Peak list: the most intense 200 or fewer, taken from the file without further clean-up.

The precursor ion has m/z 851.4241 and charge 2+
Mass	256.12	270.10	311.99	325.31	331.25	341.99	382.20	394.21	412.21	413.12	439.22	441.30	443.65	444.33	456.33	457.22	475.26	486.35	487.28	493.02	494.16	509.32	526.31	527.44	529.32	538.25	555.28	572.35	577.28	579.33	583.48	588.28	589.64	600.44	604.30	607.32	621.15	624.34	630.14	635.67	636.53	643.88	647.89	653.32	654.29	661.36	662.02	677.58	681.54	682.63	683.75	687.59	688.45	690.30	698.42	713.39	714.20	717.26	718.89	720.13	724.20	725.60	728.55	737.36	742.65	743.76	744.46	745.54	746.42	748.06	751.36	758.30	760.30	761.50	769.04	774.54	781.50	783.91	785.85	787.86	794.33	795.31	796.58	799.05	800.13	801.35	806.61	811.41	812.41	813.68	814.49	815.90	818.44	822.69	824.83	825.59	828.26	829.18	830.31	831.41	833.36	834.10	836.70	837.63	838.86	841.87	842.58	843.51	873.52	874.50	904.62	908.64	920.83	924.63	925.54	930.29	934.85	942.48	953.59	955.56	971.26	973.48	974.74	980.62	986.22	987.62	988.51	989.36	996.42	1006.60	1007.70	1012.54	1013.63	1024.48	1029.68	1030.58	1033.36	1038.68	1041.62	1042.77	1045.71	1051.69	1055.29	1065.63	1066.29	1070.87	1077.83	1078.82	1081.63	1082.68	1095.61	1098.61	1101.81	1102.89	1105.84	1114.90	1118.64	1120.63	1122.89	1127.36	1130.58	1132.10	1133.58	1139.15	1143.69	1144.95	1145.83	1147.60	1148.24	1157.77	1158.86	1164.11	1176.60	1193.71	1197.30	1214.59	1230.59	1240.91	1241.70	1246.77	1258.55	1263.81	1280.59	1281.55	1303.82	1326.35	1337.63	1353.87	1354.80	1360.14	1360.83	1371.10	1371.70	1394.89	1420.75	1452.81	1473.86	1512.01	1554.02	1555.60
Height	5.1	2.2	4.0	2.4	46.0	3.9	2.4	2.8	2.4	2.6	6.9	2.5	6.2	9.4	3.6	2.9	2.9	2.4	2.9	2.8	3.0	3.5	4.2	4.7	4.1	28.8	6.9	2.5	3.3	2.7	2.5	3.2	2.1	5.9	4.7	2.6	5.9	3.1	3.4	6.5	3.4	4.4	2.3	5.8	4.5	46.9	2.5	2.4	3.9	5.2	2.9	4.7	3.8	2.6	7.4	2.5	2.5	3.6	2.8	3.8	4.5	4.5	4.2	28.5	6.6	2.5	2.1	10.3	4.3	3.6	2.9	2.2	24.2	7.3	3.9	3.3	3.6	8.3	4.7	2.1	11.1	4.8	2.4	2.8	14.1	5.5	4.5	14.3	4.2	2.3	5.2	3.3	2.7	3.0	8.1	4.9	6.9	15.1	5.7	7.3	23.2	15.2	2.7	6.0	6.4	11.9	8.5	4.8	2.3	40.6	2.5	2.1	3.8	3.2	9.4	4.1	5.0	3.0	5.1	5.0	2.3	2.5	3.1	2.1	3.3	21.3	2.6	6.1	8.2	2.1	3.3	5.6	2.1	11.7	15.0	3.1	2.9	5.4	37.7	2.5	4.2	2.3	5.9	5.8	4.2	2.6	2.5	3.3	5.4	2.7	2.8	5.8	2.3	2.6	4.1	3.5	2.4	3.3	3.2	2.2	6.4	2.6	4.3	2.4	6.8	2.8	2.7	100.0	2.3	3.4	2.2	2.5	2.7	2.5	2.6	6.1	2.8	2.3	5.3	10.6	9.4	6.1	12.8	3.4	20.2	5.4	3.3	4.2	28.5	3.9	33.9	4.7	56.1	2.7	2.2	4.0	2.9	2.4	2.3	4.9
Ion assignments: 331.25 (y3), 444.33 (y4), 604.30 (y5), 661.36 (y6), 760.30 (y7), 874.50 (y8), 987.62 (y9), 1147.60 (y10), 1246.77 (y11), 1303.82 (y12), 1360.83 (y13), 1473.86 (y14), 737.36 (y14++), 794.33 (y15++), 456.33 (b5), 555.28 (b6), 942.48 (b9), 1041.62 (b10), 1098.61 (b11), 1258.55 (b12), 1371.70 (b13), 382.20 (b4-NH3), 439.22 (b5-NH3), 538.25 (b6-NH3), 698.42 (b7-NH3), 811.41 (b8-NH3), 925.54 (b9-NH3), 1024.48 (b10-NH3), 842.58 (prec-H2O++), 812.41 (b8-NH3 13C), 988.51 (y9 13C), 1042.77 (b10 13C)
Interpretation: [Carbamidomethyl]-GNLGGVC[Carbamidomethyl]LNVGC[Carbamidomethyl]IPSK
Estimated confidence: 65%
Observed mass: 1700.834 Da

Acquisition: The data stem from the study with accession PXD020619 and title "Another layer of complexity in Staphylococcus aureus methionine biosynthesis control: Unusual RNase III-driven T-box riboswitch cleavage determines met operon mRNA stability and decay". The sample is from Staphylococcus aureus subsp. aureus str. Newman. Proteins were subjected to digestion with trypsin. How were the ions fragmented? By CID. Low-resolution MS/MS; allow 0.5 m/z on fragment masses.